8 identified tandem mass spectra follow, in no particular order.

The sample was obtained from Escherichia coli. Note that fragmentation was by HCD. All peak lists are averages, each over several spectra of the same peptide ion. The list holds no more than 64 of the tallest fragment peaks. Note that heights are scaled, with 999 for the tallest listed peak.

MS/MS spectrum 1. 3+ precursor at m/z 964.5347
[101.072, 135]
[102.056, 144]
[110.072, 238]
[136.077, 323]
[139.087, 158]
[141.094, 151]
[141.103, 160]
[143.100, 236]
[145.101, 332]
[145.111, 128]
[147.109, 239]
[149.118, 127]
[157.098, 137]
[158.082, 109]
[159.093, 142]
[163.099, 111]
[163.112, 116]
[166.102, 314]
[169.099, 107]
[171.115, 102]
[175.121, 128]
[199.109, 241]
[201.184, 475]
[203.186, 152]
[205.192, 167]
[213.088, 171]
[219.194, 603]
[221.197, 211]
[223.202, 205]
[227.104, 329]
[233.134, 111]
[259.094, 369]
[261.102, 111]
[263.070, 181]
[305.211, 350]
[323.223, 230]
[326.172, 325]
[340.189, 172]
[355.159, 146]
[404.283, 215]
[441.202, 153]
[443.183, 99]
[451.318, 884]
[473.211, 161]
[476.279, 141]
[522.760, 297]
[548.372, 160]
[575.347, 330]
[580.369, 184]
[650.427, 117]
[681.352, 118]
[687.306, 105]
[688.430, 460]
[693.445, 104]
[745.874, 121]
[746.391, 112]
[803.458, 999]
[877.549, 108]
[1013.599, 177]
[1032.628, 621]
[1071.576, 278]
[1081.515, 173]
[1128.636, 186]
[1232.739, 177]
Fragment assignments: 451.318 y1 +K[iTRAQ8plex], 580.369 y2 +E, 693.445 y3 +L, 1032.628 y6 +PEL, 1232.739 y8 +SL, 476.279 b2 +[iTRAQ8plex]-GN, 575.347 b3 +V, 688.430 b4 +I, 803.458 b5 +D, 1013.599 b7 +PL, 1128.636 b8 +D, 326.172 IDP internal, 340.189 LPE internal, 441.202 DPLD internal, 473.211 PLDM[Oxidation] internal, 687.306 PLDM[Oxidation]VD internal, 102.056 immonium E, 305.211 whole tag
Best candidate: [iTRAQ8plex]-GNVIDPLDM[Oxidation]VDGISLPELLEK[iTRAQ8plex]
How sure: 99%
Alternative assignments: n/a
PTMs: an iTRAQ 8-plex tag on the N-terminus, oxidation on M9 and an iTRAQ 8-plex tag on K21 | Intensity explained: 39% | Protein's organism: Escherichia coli

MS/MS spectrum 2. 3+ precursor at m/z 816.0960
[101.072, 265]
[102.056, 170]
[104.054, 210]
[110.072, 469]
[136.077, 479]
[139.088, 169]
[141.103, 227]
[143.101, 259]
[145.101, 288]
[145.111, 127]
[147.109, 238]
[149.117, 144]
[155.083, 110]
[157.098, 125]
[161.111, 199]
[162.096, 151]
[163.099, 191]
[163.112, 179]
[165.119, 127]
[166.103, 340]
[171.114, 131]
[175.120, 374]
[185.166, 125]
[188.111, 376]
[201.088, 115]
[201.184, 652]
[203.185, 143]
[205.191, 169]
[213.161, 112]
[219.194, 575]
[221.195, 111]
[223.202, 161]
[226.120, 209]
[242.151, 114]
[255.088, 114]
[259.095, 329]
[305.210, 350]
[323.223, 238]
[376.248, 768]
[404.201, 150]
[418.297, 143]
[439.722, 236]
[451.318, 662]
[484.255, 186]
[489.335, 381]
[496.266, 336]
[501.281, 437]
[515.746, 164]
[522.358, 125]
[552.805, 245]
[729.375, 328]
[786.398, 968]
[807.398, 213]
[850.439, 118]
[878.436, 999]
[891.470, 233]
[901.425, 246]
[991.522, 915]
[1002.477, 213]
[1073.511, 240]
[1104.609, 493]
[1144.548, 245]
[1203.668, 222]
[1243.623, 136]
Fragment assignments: 175.120 y1 +R, 501.281 y4 +PQT, 729.375 y6 +PM, 786.398 y7 +G, 901.425 y8 +D, 1002.477 y9 +T, 1073.511 y10 +A, 1144.548 y11 +A, 1243.623 y12 +V, 376.248 b1 +[iTRAQ8plex]-A, 807.398 b5, 878.436 b6 +A, 991.522 b7 +I, 1104.609 b8 +L, 1203.668 b9 +V, 484.255 y4-NH3, 850.439 a6, 242.151 GAI internal, 101.072 immonium Q, 104.054 immonium M, 305.210 whole tag
Best candidate: [iTRAQ8plex]-AQMDGAILVVAATDGPMPQTR
How sure: 99%
Alternative assignments: n/a
PTMs: an iTRAQ 8-plex tag on the N-terminus | Intensity explained: 44%

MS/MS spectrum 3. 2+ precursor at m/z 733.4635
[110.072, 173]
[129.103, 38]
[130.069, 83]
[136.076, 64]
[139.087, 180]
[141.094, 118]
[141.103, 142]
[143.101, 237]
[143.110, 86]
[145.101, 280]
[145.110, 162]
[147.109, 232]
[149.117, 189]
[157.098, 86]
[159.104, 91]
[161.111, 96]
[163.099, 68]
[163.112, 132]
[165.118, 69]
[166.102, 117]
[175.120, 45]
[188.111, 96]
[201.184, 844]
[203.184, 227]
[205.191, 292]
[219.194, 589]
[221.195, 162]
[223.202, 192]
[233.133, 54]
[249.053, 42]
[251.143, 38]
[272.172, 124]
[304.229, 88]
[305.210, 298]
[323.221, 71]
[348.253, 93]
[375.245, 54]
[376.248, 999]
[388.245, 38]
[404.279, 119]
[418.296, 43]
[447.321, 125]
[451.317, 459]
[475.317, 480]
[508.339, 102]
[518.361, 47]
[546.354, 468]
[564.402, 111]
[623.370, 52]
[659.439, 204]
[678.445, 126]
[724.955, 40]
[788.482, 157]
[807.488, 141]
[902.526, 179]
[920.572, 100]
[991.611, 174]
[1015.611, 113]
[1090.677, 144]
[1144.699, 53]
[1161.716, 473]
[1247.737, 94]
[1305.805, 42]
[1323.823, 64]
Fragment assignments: 451.317 y1 +K[iTRAQ8plex], 564.402 y2 +L, 678.445 y3 +N, 807.488 y4 +E, 920.572 y5 +I, 991.611 y6 +A, 1090.677 y7 +V, 376.248 b1 +[iTRAQ8plex]-A, 475.317 b2 +V, 546.354 b3 +A, 659.439 b4 +I, 788.482 b5 +E, 902.526 b6 +N, 1015.611 b7 +L, 348.253 a1, 447.321 a2, 518.361 a3, 724.955 precursor-NH3++, 305.210 whole tag
Best candidate: [iTRAQ8plex]-AVAIENLK[iTRAQ8plex]
How sure: 99%
Alternative assignments: n/a
PTMs: an iTRAQ 8-plex tag on the N-terminus and an iTRAQ 8-plex tag on K8 | Intensity explained: 40% | Protein's organism: Escherichia coli

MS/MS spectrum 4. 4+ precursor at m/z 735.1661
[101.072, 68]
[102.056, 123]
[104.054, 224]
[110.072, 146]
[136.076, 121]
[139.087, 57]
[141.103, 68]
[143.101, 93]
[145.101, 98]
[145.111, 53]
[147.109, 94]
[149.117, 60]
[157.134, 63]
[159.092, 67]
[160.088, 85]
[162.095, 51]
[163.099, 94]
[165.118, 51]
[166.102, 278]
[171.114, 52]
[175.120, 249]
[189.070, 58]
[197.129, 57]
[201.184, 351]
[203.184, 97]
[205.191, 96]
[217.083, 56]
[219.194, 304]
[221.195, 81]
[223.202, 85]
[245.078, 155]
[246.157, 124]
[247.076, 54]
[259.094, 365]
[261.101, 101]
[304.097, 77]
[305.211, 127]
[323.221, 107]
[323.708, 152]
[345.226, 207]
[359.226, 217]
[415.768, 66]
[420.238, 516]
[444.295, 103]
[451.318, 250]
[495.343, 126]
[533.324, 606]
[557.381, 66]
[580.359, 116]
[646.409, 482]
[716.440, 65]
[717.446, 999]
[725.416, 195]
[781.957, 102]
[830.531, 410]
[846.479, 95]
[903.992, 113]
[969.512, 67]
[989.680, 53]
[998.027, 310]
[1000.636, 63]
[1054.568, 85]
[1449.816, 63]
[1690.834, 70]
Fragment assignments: 175.120 y1 +R, 246.157 y2 +A, 345.226 y3 +V, 444.295 y4 +V, 557.381 y5 +L, 989.680 y6 +K[iTRAQ8plex], 495.343 y6++, 1449.816 y10, 725.416 y10++, 781.957 y11++ +L, 846.479 y12++ +E, 903.992 y13++ +D, 969.512 y14++ +M, 998.027 y15++ +G, 1054.568 y16++ +L, 420.238 b1 +[iTRAQ8plex]-D, 533.324 b2 +I, 646.409 b3 +I, 717.446 b4 +A, 830.531 b5 +I, 1000.636 b7 +LG, 171.114 LG internal, 189.070 GM internal, 217.083 SE internal, 245.078 DE internal, 247.076 MD internal, 259.094 EE internal, 304.097 GMD internal, 102.056 immonium E, 104.054 immonium M, 305.211 whole tag
Best candidate: [iTRAQ8plex]-DIIAILGMDELSEEDK[iTRAQ8plex]LVVAR
How sure: 99%
Alternative assignments: n/a
PTMs: an iTRAQ 8-plex tag on the N-terminus and an iTRAQ 8-plex tag on K16 | Intensity explained: 63% | Protein's organism: Escherichia coli

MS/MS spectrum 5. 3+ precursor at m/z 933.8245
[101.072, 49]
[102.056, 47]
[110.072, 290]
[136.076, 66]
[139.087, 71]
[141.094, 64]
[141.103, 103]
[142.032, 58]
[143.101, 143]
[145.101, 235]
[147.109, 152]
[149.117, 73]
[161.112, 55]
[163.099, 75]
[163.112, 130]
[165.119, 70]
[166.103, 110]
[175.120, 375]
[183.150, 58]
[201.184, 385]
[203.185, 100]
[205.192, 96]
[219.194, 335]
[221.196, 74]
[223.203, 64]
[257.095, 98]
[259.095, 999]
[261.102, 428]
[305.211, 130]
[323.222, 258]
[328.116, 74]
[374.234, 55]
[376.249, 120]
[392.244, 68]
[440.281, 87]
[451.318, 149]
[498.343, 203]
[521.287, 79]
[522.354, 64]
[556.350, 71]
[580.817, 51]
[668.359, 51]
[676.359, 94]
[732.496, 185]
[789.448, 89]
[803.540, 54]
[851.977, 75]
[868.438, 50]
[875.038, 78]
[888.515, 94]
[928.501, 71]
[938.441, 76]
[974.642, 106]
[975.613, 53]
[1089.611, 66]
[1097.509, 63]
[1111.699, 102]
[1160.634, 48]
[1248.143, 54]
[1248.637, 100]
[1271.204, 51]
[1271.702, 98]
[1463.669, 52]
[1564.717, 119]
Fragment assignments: 451.318 y1 +K[iTRAQ8plex], 522.354 y2 +A, 732.496 y4 +PL, 803.540 y5 +A, 376.249 b1 +[iTRAQ8plex]-A, 676.359 b4 +GQD, 789.448 b5 +I, 888.515 b6 +V, 1089.611 b8 +SN, 1160.634 b9 +A, 101.072 immonium Q, 305.211 whole tag
Best candidate: [iTRAQ8plex]-AGQDIVSNASC[Carbamidomethyl]TTNC[Carbamidomethyl]LAPLAK[iTRAQ8plex]
How sure: 90%
Alternative assignments: n/a
PTMs: an iTRAQ 8-plex tag on the N-terminus, carbamidomethylation on C11, carbamidomethylation on C15 and an iTRAQ 8-plex tag on K21 | Intensity explained: 14% | Protein's organism: Escherichia coli

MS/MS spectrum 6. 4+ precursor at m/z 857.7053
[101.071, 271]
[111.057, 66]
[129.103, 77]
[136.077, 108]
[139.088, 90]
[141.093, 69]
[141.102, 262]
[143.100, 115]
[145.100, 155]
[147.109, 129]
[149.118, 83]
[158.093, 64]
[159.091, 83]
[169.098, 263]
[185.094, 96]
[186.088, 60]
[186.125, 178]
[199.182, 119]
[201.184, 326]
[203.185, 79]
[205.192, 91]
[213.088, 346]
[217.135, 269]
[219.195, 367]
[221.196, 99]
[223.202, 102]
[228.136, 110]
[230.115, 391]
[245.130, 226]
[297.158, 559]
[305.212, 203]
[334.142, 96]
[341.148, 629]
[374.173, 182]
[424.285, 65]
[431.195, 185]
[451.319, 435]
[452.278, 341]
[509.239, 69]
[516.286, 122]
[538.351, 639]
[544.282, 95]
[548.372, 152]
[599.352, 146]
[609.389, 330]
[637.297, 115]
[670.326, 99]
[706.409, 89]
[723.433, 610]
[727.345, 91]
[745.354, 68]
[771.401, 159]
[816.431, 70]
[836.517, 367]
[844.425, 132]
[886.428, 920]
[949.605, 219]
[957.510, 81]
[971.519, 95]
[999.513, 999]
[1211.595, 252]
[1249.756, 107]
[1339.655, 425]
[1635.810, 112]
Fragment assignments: 451.319 y1 +K[iTRAQ8plex], 538.351 y2 +S, 609.389 y3 +A, 723.433 y4 +N, 836.517 y5 +I, 949.605 y6 +I, 1249.756 y10, 599.352 b2 +[iTRAQ8plex]-FF, 771.401 b4 +GD, 886.428 b5 +D, 999.513 b6 +L, 1211.595 b8 +PD, 1339.655 b9 +Q, 1635.810 b12 +PAQ, 706.409 y4-NH3, 424.285 a1, 971.519 a6, 141.102 PA-CO internal, 158.093 NA-CO internal, 169.098 PA internal, 185.094 PD-CO internal, 186.088 NA internal, 213.088 PD internal, 217.135 PF-CO internal, 228.136 IN internal, 245.130 PF internal, 297.158 QPA internal, 334.142 FEG internal, 341.148 PDQ internal, 374.173 PFE internal, 431.195 PFEG internal, 509.239 PDQPA internal, 544.282 PFEGL internal, 637.297 PDQPAQ internal, 670.326 PAQPFE internal, 101.071 immonium Q, 305.212 whole tag
Best candidate: [iTRAQ8plex]-FFGDDLPDQPAQPFEGLGSGVIINASK[iTRAQ8plex]
How sure: 99%
Alternative assignments: n/a
PTMs: an iTRAQ 8-plex tag on the N-terminus and an iTRAQ 8-plex tag on K27 | Intensity explained: 73% | Protein's organism: Escherichia coli

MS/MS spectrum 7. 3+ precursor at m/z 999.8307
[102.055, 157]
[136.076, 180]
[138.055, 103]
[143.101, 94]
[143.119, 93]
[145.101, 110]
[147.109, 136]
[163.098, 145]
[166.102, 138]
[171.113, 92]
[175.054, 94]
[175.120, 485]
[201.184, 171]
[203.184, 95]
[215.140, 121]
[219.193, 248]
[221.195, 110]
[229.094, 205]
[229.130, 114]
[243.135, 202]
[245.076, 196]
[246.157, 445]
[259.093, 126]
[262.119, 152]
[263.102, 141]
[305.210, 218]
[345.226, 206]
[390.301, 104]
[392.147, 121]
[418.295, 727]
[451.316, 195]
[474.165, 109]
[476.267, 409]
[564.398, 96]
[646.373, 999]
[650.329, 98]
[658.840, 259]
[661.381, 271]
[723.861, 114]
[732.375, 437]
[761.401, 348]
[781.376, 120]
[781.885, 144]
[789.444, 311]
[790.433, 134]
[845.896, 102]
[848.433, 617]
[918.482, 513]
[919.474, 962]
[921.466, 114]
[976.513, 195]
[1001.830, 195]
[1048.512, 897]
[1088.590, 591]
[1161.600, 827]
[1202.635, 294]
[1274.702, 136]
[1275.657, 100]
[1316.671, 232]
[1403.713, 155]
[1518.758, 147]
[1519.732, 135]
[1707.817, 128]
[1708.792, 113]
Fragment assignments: 175.120 y1 +R, 246.157 y2 +A, 345.226 y3 +V, 418.295 b1 +[iTRAQ8plex]-I, 661.381 b3 +EN, 789.444 b4 +Q, 918.482 b5 +E, 1088.590 b7 +GL, 1202.635 b8 +N, 1316.671 b9 +N, 1707.817 b12 +FDE, 229.130 y2-NH3, 390.301 a1, 392.147 FDE internal, 102.055 immonium E, 305.210 whole tag, 1708.792 b12 isotope
Best candidate: [iTRAQ8plex]-IENQEGLNNFDEILEASDGIM[Oxidation]VAR
How sure: 90%
Alternative assignments: n/a
PTMs: an iTRAQ 8-plex tag on the N-terminus and oxidation on M21 | Intensity explained: 31% | Protein's organism: Escherichia coli

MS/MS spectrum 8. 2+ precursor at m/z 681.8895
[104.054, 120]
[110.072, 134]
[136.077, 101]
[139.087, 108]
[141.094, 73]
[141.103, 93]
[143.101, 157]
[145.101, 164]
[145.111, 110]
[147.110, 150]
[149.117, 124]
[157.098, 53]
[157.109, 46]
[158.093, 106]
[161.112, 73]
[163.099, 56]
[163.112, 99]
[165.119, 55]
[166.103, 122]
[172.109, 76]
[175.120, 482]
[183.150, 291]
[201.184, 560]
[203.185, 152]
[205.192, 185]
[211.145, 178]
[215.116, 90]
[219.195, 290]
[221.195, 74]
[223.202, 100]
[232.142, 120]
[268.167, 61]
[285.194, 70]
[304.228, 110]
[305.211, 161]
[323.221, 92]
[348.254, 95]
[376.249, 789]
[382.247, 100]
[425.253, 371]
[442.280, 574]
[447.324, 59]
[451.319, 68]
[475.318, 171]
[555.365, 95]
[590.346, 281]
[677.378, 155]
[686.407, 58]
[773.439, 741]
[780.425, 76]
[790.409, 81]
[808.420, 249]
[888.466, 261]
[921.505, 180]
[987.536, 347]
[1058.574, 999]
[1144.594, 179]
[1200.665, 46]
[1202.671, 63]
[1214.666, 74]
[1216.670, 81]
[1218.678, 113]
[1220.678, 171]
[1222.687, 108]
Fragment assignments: 175.120 y1 +R, 232.142 y2 +G, 442.280 y4 +PI, 555.365 y5 +I, 686.407 y6 +M, 773.439 y7 +S, 888.466 y8 +D, 987.536 y9 +V, 376.249 b1 +[iTRAQ8plex]-A, 475.318 b2 +V, 590.346 b3 +D, 677.378 b4 +S, 808.420 b5 +M, 921.505 b6 +I, 157.109 y1-H2O, 158.093 y1-NH3, 215.116 y2-NH3, 425.253 y4-NH3, 790.409 b5-H2O, 348.254 a1, 447.324 a2, 780.425 a5, 183.150 IP-CO internal, 211.145 IP internal, 268.167 PIG internal, 104.054 immonium M, 305.211 whole tag
Best candidate: [iTRAQ8plex]-AVDSMIPIGR
How sure: 99%
Alternative assignments: n/a
PTMs: an iTRAQ 8-plex tag on the N-terminus | Intensity explained: 54% | Protein's organism: Escherichia coli